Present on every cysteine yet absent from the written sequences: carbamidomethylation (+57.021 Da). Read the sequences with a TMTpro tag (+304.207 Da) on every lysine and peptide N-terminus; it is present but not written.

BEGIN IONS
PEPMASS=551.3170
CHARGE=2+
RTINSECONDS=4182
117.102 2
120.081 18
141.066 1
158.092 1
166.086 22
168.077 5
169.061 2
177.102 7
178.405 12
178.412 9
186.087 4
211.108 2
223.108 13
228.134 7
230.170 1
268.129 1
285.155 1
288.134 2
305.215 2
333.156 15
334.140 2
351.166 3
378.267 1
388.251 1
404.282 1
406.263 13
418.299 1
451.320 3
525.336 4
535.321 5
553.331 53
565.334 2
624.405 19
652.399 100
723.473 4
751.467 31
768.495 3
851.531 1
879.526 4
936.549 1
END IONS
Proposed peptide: TFVVQGF - confident, 99%
Modifications: only the fixed ones; Molecular formula: C47[13C]7H81N9[15N]2O13; Share of listed intensity explained: 86%; Backbone bonds with an ion: 6 of 6; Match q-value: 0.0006; Observed mass: 1100.619 Da; Peptide ends: one end was not made by the enzyme; Order taken from the database: none
Fragment matches: 120.081 imm. F | 158.092 QG-CO internal | 166.086 y1 | 186.087 QG internal | 223.108 y2 | 228.134 VQ internal | 285.155 VQG internal | 305.215 whole tag | 333.156 y3-H2O | 334.140 y3-NH3 | 351.166 y3 | 378.267 a1 | 406.263 b1 | 525.336 a2 | 535.321 b2-H2O | 553.331 b2 | 624.405 a3 | 652.399 b3 | 723.473 a4 | 751.467 b4 | 851.531 a5 | 879.526 b5 | 936.549 b6

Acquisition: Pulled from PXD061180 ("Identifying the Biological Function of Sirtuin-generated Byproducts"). The material is from Homo sapiens. Conditions of this sample: strain: HCT116; material: cell lysate; extract: soluble fraction after 48-58 °C heat gradient; multiplexed treatments: water control, O-acetyl-ADP-ribose, ADP-ribose, nicotinamide, NAD, AMP (1 mM each). Peptides were generated by digestion with trypsin. The fragmentation method was HCD, and the measurements were made on Orbitrap Fusion Lumos.